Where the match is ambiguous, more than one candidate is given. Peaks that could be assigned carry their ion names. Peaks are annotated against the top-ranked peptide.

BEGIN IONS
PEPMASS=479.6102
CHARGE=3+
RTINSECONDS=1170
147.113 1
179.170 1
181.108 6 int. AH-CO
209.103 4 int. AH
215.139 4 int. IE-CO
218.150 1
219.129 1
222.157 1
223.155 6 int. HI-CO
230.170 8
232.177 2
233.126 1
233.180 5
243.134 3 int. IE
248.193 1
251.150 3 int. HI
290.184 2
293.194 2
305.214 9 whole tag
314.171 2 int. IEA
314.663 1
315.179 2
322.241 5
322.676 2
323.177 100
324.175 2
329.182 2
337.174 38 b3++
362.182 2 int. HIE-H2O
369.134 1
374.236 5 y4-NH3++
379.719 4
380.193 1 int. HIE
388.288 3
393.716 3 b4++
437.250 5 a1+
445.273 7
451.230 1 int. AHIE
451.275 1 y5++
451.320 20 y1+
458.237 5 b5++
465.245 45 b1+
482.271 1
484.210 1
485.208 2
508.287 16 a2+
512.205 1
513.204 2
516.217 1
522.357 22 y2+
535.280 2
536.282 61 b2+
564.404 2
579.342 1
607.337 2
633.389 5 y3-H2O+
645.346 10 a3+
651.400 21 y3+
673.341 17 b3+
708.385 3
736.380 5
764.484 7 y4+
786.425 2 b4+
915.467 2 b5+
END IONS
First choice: [TMTpro]-C[Carbamidomethyl]AHIEAK[TMTpro] (confident, 99%)
Modified residues: a TMTpro tag on the N-terminus, carbamidomethylation on C1 and a TMTpro tag on K7
Molecular formula: C50[13C]14H107N13[15N]4O17S
Monoisotopic mass: 1435.8103 Da
Precursor error: -1.0 ppm
Cleavages seen: 6 of 6
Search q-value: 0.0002
Neutral mass: 1435.809 Da
Order not shown by the fragments: none

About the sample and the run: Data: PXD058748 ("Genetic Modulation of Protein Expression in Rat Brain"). Derived from Rattus norvegicus. Conditions of this sample: material: whole brain. Peptides were generated by digestion with trypsin. Instrument: Orbitrap Fusion (fragmentation by HCD).